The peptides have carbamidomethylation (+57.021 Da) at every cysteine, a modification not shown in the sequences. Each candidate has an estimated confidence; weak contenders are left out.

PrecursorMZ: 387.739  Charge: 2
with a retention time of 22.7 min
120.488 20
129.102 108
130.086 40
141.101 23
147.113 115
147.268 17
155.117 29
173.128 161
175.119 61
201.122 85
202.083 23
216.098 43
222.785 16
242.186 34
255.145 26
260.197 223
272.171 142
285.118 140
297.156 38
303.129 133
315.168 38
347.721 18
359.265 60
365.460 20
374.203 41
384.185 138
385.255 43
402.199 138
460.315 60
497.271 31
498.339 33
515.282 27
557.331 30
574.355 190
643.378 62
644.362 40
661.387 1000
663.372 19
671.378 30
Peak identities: y(1) +K = 147.113, y(2) +L = 260.197, y(5) +KGE = 574.355, y(6) +S = 661.387, b(2) +LS = 201.122, b(5) +KGE = 515.282, y(1)-H2O = 129.102, y(1)-NH3 = 130.086, y(2)-H2O = 242.186, y(5)-NH3 = 557.331, y(6)-H2O = 643.378, y(6)-NH3 = 644.362, b(5)-H2O = 497.271, a(2) = 173.128, int(KGE-H2O) = 297.156, int(KGE) = 315.168, int(SKGE) = 402.199
Proposed sequence: LSKGELK
Assignment confidence: highly likely, 90%
Alternatives: none found
Mods: none
Formula: C34H63N9O11
Backbone bonds with an ion: 4 of 6
Protein: Filaggrin-2 (FLG2, Q5D862)
Species: Homo sapiens
Specificity: one end was not made by the enzyme

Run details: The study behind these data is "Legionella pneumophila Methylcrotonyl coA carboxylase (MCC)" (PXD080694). Species listed for the study: Legionella pneumophila subsp. pneumophila and Legionella pneumophila subsp. pneumophila str. Philadelphia 1. Conditions of this sample: strain: Philadelphia 1 (ATCC 33152); extract: StrepXT affinity purification, SDS-PAGE gel band. For digestion, trypsin was used. The measurements were made on Orbitrap Exploris 240.